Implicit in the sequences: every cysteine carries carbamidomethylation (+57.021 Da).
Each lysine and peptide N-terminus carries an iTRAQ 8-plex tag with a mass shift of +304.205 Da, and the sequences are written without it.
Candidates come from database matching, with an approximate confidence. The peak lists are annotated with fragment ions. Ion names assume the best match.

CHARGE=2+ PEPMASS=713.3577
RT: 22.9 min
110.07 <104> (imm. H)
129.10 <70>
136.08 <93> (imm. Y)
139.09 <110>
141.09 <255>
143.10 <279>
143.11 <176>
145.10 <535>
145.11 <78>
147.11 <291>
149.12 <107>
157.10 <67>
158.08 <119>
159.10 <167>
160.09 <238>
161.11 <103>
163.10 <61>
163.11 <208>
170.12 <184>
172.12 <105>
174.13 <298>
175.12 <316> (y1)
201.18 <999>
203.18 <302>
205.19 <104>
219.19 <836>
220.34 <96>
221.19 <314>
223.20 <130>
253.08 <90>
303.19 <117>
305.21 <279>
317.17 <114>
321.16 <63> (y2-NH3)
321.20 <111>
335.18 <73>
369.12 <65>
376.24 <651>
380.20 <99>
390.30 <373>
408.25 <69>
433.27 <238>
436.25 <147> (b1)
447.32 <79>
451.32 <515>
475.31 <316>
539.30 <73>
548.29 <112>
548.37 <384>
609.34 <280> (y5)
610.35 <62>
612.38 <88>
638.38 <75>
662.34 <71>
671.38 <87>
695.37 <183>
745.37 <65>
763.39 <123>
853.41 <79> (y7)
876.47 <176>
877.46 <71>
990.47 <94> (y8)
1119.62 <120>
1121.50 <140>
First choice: MHEDGTIYR
Assignment confidence: high
Could also be: none in contention
Calculated mass: 1424.7025 Da | Source protein: Valine--tRNA ligase (C7M84_003401, A0A423TN50) | Residues: 251-259 | Protein's organism: Penaeus vannamei | Order not fixed by the main ion series: E3-D4, G5-Y8

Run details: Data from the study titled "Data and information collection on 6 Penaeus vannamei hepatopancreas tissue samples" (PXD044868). The material is from Penaeus vannamei. Sample details: material: hepatopancreas; treatment: white spot syndrome virus infection; time: 12 h post infection. Enzyme: trypsin. MS used: Q Exactive HF.